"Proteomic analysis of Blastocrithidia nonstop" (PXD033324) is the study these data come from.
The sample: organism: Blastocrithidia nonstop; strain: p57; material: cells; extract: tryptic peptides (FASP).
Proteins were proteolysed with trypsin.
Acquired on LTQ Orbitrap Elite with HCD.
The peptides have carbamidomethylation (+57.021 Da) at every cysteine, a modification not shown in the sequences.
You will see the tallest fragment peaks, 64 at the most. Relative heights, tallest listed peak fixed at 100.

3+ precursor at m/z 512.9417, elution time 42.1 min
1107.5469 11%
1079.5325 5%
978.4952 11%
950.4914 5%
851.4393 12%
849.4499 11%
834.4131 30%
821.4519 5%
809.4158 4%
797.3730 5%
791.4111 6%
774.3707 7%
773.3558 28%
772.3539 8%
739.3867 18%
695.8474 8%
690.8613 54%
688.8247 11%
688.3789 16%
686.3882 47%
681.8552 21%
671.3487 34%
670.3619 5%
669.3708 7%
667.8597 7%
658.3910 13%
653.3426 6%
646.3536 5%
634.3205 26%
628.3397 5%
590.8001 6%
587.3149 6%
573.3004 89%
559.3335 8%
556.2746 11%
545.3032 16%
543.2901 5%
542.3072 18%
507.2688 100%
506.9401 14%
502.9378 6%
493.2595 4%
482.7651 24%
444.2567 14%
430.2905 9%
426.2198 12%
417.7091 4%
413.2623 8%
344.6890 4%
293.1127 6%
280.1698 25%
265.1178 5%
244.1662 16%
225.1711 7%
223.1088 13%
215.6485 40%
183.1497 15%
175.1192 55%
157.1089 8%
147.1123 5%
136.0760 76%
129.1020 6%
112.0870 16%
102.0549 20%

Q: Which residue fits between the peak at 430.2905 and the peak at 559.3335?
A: Measured gap 129.0430 versus residue mass 129.0426: a match to glutamate (E).

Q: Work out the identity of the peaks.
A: 507.2688 (precursor-NH3+++), 573.3004 (b_5), 136.0760 (imm Y), 175.1192 (y_1), 690.8613 (y_11++), 686.3882 (b_6), 215.6485 (y_3++), 671.3487 (y_5-NH3), 834.4131 (y_6-NH3), 634.3205 (y_10++), 280.1698 (y_4++), 482.7651 (y_7++), 681.8552 (b_11++), 102.0549 (imm E), 542.3072 (y_4-NH3), 688.3789 (y_5), 112.0870 (imm R-NH3), 545.3032 (a_5), 506.9401 (precursor-H2O+++), 444.2567 (b_4), 658.3910 (a_6), 851.4393 (y_6), 426.2198 (y_6++), 1107.5469 (b_9), 849.4499 (b_7), 978.4952 (b_8), 556.2746 (b_5-NH3), 430.2905 (y_3), 559.3335 (y_4), 157.1089 (y_1-H2O), 413.2623 (y_3-NH3), 590.8001 (y_9++), 293.1127 (internal YE), 821.4519 (a_7), 265.1178 (internal YE-CO), 950.4914 (a_8), 1079.5325 (a_9), 670.3619 (y_5-H2O), 344.6890 (y_5++), 417.7091 (y_6-NH3++)

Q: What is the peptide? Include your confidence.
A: RISSEIYEEVRR
Certainty: near certain, 99%

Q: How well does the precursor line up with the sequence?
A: The error is -1.5 ppm, given a calculated m/z of 512.9425.

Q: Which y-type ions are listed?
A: y1, y3, y4, y5, y6, y7, y9, y10 and y11.

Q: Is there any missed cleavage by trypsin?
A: 2; cleavage was missed after R1 and R11.

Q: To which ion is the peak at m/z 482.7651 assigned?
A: m/z 482.7651 = y_7++; the last 7 residues (IYEEVRR), charge 2+.